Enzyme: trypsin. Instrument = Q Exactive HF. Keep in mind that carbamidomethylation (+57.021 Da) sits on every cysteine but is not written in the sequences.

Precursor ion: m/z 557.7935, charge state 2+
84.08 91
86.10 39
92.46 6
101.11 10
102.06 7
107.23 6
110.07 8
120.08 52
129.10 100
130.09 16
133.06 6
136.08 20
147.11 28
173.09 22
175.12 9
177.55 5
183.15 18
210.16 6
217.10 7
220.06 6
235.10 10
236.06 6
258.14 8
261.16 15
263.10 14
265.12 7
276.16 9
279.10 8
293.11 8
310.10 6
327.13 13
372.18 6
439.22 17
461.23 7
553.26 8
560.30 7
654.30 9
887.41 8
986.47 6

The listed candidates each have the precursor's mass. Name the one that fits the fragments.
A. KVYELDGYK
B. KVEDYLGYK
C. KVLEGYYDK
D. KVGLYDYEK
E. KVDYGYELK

The answer is D. Match counts for b and y ions: 3 for A, 3 for B, 3 for C, 5 for D and 3 for E.

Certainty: 99%
Explained peaks: L/I immonium at 86.10; a1 at 101.11; E immonium at 102.06; y1-H2O at 129.10; y1-NH3 at 130.09; Y immonium at 136.08; y1 at 147.11; b2-H2O at 210.16; y2-H2O at 258.14; y2 at 276.16; y3 at 439.22; y7 at 887.41; y8 at 986.47